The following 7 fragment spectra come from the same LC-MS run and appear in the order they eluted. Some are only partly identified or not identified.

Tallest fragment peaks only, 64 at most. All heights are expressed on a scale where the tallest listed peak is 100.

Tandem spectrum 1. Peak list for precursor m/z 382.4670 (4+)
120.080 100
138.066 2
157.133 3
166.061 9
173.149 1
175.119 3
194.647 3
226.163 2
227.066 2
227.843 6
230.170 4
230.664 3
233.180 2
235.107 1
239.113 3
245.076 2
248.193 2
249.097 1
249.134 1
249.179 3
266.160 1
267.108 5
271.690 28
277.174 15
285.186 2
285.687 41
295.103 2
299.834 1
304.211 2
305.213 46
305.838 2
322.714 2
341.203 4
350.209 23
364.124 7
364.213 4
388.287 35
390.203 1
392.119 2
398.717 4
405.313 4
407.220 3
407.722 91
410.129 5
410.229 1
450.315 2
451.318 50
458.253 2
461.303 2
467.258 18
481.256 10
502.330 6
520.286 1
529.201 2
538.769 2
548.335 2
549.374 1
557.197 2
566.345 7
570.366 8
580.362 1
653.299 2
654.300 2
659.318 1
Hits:
  K(tmtpro)HEDFDK(tmtpro) (45%)
  (tmtpro)-KHEDFDK(tmtpro) (25%)
Interpreted peaks, assuming the first: y1 (451.318), y1++ (226.163), y2 (566.345), b2 (570.366), b2++ (285.687), b3++ (350.209), b4++ (407.722), b5++ (481.256), b6++ (538.769), y2-H2O (548.335), b2-NH3++ (277.174), b3-H2O++ (341.203), b4-H2O++ (398.717), a1 (405.313), internal ED-H2O (227.066), internal HE-CO (239.113), internal ED (245.076), internal HE-H2O (249.097), internal HE (267.108), internal HEDF (529.201), immonium F (120.080), tag ion (305.213)

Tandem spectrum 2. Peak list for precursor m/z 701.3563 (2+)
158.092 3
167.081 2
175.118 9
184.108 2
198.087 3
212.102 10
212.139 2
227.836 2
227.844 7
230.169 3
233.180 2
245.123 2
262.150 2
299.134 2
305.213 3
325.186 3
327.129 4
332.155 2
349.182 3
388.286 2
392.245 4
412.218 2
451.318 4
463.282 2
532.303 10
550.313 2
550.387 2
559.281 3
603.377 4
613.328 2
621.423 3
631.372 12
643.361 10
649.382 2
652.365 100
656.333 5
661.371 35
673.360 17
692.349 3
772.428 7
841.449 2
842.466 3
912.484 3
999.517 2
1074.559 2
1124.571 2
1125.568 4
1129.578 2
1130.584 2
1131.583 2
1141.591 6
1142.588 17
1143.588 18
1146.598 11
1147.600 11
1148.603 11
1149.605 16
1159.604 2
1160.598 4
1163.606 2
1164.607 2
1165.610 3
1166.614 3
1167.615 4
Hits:
  (tmtpro)-SAS(ph)VPNLSSR (99%)
Monoisotopic mass: 1400.6985 Da
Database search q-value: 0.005
Protein match: E3 ubiquitin-protein ligase HECTD1 (HECTD1, Q9ULT8)
Specificity: one end was not made by the enzyme
Order not fixed by the main ion series: P5-L7
Interpreted peaks: y1 (175.118), y2 (262.150), y3 (349.182), y6 (673.360), y7 (772.428), b1 (392.245), b2 (463.282), y1-NH3 (158.092), y2-NH3 (245.123), y3-NH3 (332.155), y5-NH3 (559.281), y6-NH3 (656.333), y8-H3PO4 (841.449), y9-H3PO4 (912.484), b3-H3PO4 (532.303), b4-H3PO4 (631.372), b6-H3PO4 (842.466), precursor-H3PO4++ (652.365), precursor-H2O++ (692.349), internal PN-CO (184.108), internal PN (212.102), internal PNL (325.186), internal PNLS (412.218), tag ion (305.213)

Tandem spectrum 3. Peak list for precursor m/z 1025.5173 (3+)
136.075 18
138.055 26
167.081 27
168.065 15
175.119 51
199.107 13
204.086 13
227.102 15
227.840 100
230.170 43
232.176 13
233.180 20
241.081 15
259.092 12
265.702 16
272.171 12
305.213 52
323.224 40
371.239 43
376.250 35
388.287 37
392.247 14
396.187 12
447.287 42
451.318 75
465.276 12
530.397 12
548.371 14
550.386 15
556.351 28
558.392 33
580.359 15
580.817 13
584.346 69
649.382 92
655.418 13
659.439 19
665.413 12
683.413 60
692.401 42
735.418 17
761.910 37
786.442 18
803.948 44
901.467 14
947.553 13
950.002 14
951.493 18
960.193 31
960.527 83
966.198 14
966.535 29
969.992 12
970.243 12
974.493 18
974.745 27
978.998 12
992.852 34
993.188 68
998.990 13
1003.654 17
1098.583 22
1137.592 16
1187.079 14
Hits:
  (tmtpro)-AAHVPENS(ph)DT(ph)EQDVLTVK(tmtpro)PVR as its M+1 isotope (65%)
Interpreted peaks: y1 (175.119), y3 (371.239), y6 (1003.654), b1 (376.250), b2 (447.287), b3 (584.346), b4 (683.413), a3 (556.351), a4 (655.418), tag ion (305.213)

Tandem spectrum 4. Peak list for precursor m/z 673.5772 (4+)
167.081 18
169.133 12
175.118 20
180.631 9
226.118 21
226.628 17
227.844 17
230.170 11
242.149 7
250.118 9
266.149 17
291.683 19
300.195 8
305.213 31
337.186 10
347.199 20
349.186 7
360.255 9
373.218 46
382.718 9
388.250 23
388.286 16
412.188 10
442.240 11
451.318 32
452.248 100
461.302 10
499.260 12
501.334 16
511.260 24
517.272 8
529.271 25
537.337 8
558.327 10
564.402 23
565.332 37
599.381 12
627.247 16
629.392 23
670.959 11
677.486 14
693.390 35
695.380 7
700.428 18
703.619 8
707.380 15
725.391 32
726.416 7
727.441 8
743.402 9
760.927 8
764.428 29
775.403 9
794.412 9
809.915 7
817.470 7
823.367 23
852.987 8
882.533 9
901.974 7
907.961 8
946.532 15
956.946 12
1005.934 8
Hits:
  (tmtpro)-M(ox)LQALS(ph)PK(tmtpro)QS(ph)PVSS(ph)PTR (95%)
Monoisotopic mass: 2690.2802 Da
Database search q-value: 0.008
Protein match: Choline-phosphate cytidylyltransferase B (PCYT1B, Q9Y5K3)
Order not fixed by the main ion series: L5-S10, P11-V12, S13-S14, P15-T16
Interpreted peaks: y1 (175.118), y3 (373.218), y5 (627.247), y7 (823.367), y7++ (412.188), b1 (452.248), b2 (565.332), b3 (693.390), b4 (764.428), y4-H3PO4 (442.240), y5-H3PO4 (529.271), y7-H3PO4 (725.391), y11-H3PO4++ (775.403), b2-CH4SO (501.334), b3-CH4SO (629.392), b4-CH4SO (700.428), b6-H3PO4 (946.532), a2 (537.337), tag ion (305.213)

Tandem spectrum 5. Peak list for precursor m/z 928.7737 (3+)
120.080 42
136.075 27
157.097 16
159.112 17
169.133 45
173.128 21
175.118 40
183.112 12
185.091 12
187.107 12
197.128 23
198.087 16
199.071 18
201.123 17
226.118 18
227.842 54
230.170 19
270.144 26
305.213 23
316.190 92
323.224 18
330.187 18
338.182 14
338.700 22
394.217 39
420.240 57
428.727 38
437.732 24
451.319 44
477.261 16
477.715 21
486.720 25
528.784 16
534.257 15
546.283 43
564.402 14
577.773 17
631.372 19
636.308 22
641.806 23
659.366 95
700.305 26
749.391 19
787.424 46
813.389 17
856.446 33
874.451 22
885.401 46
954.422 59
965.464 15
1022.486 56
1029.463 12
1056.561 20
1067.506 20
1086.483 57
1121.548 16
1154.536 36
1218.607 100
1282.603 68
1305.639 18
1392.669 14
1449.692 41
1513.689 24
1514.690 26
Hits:
  (tmtpro)-N(deam)GSLQS(ph)LSVGSSPVGSEISM(ox)QYR (90%)
Monoisotopic mass: 2783.3009 Da
Protein match: Protein AF-10 (MLLT10, P55197)
Order not fixed by the main ion series: S3-V9, G10-S12, P13-V14, S16-E17, S19-Q21
Interpreted peaks: y1 (175.118), y2 (338.182), y5 (700.305), y6 (813.389), y8 (1029.463), y9 (1086.483), y11 (1282.603), y11++ (641.806), y14 (1513.689), b1 (420.240), b2 (477.261), y5-CH4SO (636.308), y6-CH4SO (749.391), y8-CH4SO (965.464), y9-CH4SO (1022.486), y10-CH4SO (1121.548), y11-CH4SO (1218.607), y12-CH4SO (1305.639), y13-CH4SO (1392.669), y14-CH4SO (1449.692), b3-H2O (546.283), b4-H2O (659.366), b5-H2O (787.424), b6-H3PO4 (874.451), b6-H2O (954.422), b7-H2O (1067.506), immonium Y (136.075), tag ion (305.213), y14 iso1 (1514.690)

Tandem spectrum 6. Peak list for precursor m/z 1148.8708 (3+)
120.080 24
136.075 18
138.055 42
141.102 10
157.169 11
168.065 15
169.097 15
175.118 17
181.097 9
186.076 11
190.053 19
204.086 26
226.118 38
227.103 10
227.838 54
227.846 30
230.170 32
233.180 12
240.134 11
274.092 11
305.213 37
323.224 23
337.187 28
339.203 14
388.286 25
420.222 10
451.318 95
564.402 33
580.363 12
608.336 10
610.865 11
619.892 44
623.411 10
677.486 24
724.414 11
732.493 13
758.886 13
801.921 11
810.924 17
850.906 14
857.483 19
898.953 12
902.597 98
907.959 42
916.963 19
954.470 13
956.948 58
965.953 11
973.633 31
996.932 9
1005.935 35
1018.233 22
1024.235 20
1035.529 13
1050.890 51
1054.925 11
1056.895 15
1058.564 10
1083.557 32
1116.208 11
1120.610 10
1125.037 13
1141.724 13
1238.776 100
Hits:
  (tmtpro)-K(tmtpro)RES(ph)ES(ph)ES(ph)DET(ph)PPAAPQLIK(tmtpro) (80%)
Interpreted peaks: y1 (451.318), y2 (564.402), y3 (677.486), y5 (902.597), y6 (973.633), y8 (1141.724), y9 (1238.776), y9++ (619.892), b5-H3PO4++ (610.865), b7-H3PO4++ (758.886), b11-H3PO4++ (1054.925), precursor-H3PO4+++ (1116.208), internal PAA (240.134), internal PPAA (337.187), internal PQL (339.203), tag ion (305.213)

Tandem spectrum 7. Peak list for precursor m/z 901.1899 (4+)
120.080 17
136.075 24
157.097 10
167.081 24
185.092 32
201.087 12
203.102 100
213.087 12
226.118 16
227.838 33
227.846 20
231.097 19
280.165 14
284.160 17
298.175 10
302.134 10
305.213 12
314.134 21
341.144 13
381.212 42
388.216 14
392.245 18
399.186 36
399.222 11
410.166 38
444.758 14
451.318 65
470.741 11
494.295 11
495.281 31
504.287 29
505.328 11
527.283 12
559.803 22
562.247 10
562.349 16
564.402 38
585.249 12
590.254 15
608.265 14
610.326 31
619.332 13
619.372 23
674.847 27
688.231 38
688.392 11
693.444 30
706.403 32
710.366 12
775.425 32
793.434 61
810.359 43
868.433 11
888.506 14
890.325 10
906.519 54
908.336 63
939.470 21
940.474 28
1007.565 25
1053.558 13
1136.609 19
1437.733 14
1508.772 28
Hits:
  (tmtpro)-SLGGSSLTETEAAPSLTLPSVDYIPQDS(ph)PTPS (50%)
  (tmtpro)-SLGGSSLTETEAAPSLTLPSVDYIPQDSPT(ph)PS (40%)
Protein match: Uncharacterized protein C6orf132 (C6orf132, Q5T0Z8)
Interpreted peaks, assuming the first: y2 (203.102), y8 (908.336), b1 (392.245), b2 (505.328), b3 (562.349), b4 (619.372), b5 (706.403), b6 (793.434), b7 (906.519), b8 (1007.565), b9 (1136.609), b12 (1437.733), b13 (1508.772), y2-H2O (185.092), y6-H3PO4 (585.249), y8-H3PO4 (810.359), y8-H2O (890.325), b5-H2O (688.392), b6-H2O (775.425), b7-H2O (888.506), internal EA (201.087), internal TE-H2O (213.087), internal PQ (226.118), internal TE (231.097), internal PSL-H2O (280.165), internal PSV (284.160), internal PSL (298.175), internal TEA (302.134), internal PQD (341.144), internal PSVD (399.186), internal PSLT (399.222), internal PSVDY (562.247), immonium Y (136.075), tag ion (305.213)

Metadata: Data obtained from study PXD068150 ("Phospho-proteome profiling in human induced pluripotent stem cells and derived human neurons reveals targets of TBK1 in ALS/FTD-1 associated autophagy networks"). The material is from Homo sapiens. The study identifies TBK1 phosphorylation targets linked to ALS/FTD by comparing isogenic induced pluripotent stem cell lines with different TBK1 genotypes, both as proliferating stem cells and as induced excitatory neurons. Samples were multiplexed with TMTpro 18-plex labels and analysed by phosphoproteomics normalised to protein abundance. Sample details: method: TMTpro 18-plex, Orbitrap HCD MS2. The peptides come from proteins digested with trypsin. Precursors were fragmented using HCD.